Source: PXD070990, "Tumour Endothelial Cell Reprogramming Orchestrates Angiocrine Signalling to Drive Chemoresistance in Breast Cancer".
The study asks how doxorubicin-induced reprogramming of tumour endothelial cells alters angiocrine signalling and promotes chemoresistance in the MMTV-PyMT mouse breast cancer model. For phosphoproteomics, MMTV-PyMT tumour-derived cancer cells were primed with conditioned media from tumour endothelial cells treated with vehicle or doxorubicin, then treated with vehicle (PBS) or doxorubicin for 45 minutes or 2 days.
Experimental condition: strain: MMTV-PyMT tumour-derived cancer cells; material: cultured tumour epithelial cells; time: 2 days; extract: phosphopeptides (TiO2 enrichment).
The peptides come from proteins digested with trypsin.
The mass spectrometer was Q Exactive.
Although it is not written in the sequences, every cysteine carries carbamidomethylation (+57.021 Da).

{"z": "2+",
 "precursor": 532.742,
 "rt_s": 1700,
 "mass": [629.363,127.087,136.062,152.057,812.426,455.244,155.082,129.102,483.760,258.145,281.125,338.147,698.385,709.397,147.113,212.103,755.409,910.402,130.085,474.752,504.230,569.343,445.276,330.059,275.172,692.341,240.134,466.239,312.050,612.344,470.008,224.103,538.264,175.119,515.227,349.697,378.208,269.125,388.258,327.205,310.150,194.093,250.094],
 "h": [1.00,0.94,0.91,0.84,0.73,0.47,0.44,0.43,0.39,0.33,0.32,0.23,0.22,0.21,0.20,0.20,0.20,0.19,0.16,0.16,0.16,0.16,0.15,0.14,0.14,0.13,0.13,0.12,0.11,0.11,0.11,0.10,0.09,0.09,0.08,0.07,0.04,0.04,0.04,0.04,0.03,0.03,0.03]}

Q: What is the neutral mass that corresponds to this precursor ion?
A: 1063.469 Da, found by subtracting 1.00728 from the m/z and multiplying the difference by 2.

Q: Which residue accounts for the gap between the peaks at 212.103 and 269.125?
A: Difference 57.022, in line with glycine (G) (residue mass 57.021).

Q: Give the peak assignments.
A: 147.113 [y1+ +K]; 275.172 [y2+ +Q]; 388.258 [y3+ +L]; 445.276 [y4+ +G]; 629.363 [y6+ +PS]; 910.402 [y9+ +GGS[Phospho]]; 504.230 [y10++ +P]; 155.082 [b2+ +GP]; 212.103 [b3+ +G]; 269.125 [b4+ +G]; 129.102 [y1-H2O+]; 130.085 [y1-NH3+]; 258.145 [y2-NH3+]; 698.385 [y7-H3PO4+]; 349.697 [y7-H3PO4++]; 755.409 [y8-H3PO4+]; 378.208 [y8-H3PO4++]; 812.426 [y9-H3PO4+]; 455.244 [y10-H3PO4++]; 194.093 [b3-H2O+]; 338.147 [b5-H3PO4+]; 692.341 [b9-H3PO4+]; 127.087 [a2+]

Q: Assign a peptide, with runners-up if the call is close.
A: GPGGS[Phospho]PSGLQK - 0.99

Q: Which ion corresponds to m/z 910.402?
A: Ion y9+ is the peak at m/z 910.402: the last 9 residues (GGSPSGLQK), charge 1+.

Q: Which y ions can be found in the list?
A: y1, y2, y3, y4, y6, y9 and y10.

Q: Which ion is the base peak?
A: You are looking at y6+ at m/z 629.363, which corresponds to the last 6 residues (PSGLQK), charge 1+.

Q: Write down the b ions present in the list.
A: b2, b3 and b4.